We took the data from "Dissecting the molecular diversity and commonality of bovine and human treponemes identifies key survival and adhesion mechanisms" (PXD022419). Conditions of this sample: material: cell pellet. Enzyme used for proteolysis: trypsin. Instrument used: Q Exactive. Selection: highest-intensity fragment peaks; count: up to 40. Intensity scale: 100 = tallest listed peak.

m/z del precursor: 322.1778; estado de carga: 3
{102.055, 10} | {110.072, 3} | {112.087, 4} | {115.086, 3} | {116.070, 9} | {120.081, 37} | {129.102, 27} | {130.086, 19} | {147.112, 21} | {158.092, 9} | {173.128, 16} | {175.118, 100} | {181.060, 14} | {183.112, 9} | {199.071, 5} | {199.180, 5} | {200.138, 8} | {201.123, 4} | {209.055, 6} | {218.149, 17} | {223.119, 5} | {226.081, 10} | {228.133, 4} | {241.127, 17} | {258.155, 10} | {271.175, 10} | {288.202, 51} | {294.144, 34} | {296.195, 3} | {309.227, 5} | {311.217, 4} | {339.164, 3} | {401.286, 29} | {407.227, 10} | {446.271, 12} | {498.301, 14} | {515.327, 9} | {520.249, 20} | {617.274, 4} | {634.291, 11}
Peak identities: y1 +K = 147.112; y2 +A = 218.149; b2 +TR = 258.155; b4 +FD = 520.249; b5 +N = 634.291; y1-H2O = 129.102; y1-NH3 = 130.086; y2-H2O = 200.138; y2-NH3 = 201.123; b2-NH3 = 241.127; R-NH3 immonium = 112.087; F immonium = 120.081
Potential peptides:
  TRFDNIAK | 0.99
PTMs: none | Elemental formula: C42H69N13O13 | Explained intensity: 33% | Precursor neutral mass: 963.512 Da | Order not shown by the fragments: T1-R2, F3-D4